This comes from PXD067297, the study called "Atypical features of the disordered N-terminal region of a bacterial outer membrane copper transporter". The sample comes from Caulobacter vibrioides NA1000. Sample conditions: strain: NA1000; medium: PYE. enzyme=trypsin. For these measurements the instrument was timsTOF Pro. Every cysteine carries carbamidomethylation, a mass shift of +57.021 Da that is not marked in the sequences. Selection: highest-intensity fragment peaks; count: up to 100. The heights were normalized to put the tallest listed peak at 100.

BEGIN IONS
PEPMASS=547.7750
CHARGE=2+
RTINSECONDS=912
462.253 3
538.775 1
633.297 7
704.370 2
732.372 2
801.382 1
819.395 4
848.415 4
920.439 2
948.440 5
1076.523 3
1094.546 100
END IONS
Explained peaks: y4 (462.25) | y7 (848.42) | b5 (633.30) | b6 (732.37) | b7 (819.40) | b8 (948.44) | b7-H2O (801.38) | a6 (704.37) | a8 (920.44) | prec-H2O²⁺ (538.78) | prec (1094.55)
What it could be:
1) FVDRDVSEK (99%)
Modifications: none | Calculated monoisotopic mass: 1093.5404 Da | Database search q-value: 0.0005 | Protein: Large ribosomal subunit protein bL17 (rplQ, B8H4G0) | Position in protein: 115-123 | Protein's organism: Caulobacter vibrioides | Measured neutral mass: 1093.535 Da | Termini: one end was not made by the enzyme | Order not shown by the fragments: F1-V2, D3-D5